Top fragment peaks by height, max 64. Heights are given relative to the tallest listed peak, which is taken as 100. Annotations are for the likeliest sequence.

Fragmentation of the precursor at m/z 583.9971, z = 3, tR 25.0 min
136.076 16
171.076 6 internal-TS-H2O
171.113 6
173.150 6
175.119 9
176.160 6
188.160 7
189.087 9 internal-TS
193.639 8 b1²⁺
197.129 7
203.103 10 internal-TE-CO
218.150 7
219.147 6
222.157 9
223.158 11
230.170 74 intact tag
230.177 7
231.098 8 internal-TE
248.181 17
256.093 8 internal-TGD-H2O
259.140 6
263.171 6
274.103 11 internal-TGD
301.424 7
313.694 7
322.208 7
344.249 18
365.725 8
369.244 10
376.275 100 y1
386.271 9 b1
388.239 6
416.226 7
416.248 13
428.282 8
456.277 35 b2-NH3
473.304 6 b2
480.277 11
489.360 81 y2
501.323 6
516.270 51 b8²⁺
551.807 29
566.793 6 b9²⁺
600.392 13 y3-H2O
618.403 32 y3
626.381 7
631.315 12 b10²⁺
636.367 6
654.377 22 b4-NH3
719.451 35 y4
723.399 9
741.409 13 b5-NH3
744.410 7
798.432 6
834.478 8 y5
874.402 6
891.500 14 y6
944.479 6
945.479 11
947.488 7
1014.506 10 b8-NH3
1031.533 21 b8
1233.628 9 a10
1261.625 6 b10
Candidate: (tmt)-RSPTSTGDTELK(tmt)
Match confidence: 0.99
Molecular formula: C68[13C]8H130N18[15N]2O26
Theoretical neutral mass: 1748.9674 Da
Precursor mass error: +1.2 ppm
Intensity explained: 65%
Bond coverage: 8 of 11
Protein: MAP/microtubule affinity-regulating kinase 4 (Mark4, Q8CIP4)
Protein's organism: Mus musculus
Measured neutral mass: 1748.969 Da
Residues the ladder does not order: P3-T6

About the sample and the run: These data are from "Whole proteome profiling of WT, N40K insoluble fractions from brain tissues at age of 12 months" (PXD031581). This one is from Mus musculus. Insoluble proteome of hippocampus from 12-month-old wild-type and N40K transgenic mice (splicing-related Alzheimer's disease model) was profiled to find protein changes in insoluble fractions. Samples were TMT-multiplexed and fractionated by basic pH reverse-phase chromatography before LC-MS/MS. Digested with trypsin. Instrument: Q Exactive HF (fragmentation by HCD).